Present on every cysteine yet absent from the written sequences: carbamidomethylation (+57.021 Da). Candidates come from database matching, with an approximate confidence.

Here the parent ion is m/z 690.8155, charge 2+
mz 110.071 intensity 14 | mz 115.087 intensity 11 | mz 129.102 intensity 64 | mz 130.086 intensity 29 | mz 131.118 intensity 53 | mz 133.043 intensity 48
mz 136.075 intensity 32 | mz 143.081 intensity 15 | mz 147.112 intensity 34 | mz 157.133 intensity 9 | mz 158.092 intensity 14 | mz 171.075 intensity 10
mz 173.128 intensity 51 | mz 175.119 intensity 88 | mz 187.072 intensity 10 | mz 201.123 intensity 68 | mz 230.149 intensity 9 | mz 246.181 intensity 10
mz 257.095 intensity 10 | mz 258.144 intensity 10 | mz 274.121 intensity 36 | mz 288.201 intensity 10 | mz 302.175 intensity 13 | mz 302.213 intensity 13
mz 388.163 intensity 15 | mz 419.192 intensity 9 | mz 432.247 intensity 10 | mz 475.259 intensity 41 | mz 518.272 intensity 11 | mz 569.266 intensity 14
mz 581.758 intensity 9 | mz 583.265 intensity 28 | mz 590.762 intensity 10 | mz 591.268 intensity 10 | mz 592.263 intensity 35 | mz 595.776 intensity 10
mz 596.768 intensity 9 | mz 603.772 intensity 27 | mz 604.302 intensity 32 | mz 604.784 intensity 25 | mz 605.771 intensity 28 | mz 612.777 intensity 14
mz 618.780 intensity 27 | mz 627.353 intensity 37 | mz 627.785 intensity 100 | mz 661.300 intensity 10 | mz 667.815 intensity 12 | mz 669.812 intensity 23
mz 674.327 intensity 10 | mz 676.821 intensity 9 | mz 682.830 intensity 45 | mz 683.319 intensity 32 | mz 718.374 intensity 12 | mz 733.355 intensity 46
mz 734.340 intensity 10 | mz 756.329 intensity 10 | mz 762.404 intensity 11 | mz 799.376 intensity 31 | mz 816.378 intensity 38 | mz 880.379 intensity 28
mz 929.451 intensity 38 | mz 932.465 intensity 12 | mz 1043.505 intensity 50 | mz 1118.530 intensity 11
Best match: LCNLM(+15.99)EEATQR
Confidence: 99%
Mods: oxidation on M5
Calculated monoisotopic mass: 1379.6173 Da
Precursor mass error: -0.6 ppm
Cleavages seen: 7 of 10
From protein: Uncharacterized protein (PTTT1_LOCUS17163, A0A8J9X3Q5)
Taxon: Phaeodactylum tricornutum
Fragment annotation:
ion	m/z
imm(C(cam))	133.04
y1-NH3	158.09
y1	175.12
b2	274.12
b3	388.16
y4	475.26
y5	604.30
y6	733.36
y7-CH4SO	816.38
y7	880.38
y9-CH4SO	1043.51

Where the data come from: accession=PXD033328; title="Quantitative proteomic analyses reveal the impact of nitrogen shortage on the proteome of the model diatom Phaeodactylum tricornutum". The sample is from Phaeodactylum tricornutum. 20 µg protein stacked in NuPAGE gel, in-gel trypsin digestion, tip-based strong cation exchange into 4 fractions, C18 desalting; nanoLC (Reprosil C18, 140 min gradient) on Q Exactive HF, data-dependent MS/MS. Recorded for this sample: strain: Pt1 CCMP2561; material: cells; time: 7 days. Digested with trypsin. MS/MS on Q Exactive HF, fragmentation by HCD.